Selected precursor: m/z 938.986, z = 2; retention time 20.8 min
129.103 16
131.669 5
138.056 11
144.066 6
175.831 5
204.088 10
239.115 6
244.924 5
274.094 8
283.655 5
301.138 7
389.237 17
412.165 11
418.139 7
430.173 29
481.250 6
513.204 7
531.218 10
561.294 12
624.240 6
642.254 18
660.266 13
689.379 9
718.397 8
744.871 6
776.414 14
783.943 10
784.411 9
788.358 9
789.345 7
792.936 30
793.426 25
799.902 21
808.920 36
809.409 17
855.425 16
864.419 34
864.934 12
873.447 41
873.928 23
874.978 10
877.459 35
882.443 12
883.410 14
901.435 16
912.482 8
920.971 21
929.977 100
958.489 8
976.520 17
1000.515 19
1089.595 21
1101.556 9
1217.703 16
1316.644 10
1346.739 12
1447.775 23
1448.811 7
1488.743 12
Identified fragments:
mz,ion
389.237,y_3
561.294,y_5
689.379,y_6
776.414,y_7
877.459,y_8
976.520,y_9
1089.595,y_10
1217.703,y_11
1346.739,y_12
1447.775,y_13
792.936,y_14++
430.173,b_3
531.218,b_4
660.266,b_5
788.358,b_6
901.435,b_7
1000.515,b_8
1101.556,b_9
1488.743,b_13
744.871,b_13++
808.920,b_14++
873.447,b_15++
783.943,y_14-H2O++
784.411,y_14-NH3++
412.165,b_3-H2O
513.204,b_4-H2O
642.254,b_5-H2O
799.902,b_14-H2O++
864.419,b_15-H2O++
864.934,b_15-NH3++
929.977,p-H2O++
239.115,int HT
First choice: EYHTEKLVTSKGDKEL
How sure: high
Molecular formula: C82H133N21O29
Calculated monoisotopic mass: 1875.9578 Da
Intensity explained: 69%
Bond coverage: 13 of 15
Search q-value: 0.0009
Species: Homo sapiens
Precursor neutral mass: 1875.957 Da
Stretches of unproven order: E1-Y2, G12-D13

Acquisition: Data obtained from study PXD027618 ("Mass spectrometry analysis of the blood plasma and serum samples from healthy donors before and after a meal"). In terms of species, the sample is from Homo sapiens. Sample conditions: material: blood serum; clinical group: healthy; extract: endogenous peptides (below 10 kDa ultrafiltrate, C18 desalted). There was no protease digestion in this experiment. The peptides were measured on Q Exactive HF.